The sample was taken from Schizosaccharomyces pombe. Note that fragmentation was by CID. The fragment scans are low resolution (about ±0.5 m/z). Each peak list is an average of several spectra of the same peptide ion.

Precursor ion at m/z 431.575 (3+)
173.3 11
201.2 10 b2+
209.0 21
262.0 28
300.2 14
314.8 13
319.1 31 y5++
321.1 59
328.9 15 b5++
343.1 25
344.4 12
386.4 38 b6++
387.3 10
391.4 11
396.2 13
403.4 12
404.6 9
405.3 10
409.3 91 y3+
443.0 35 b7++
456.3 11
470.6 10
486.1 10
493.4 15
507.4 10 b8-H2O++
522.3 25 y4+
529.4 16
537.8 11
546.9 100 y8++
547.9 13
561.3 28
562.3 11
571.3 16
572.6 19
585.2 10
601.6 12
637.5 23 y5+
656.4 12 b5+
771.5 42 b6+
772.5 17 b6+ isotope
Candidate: TVRIWDIFSR
How sure: near certain
Other possibilities: nothing close
Share of listed intensity explained: 51% | Backbone bonds with an ion: 4 of 9 | Protein's organism: Schizosaccharomyces pombe | Order not fixed by the main ion series: T1-V2, R3-W5, F8-R10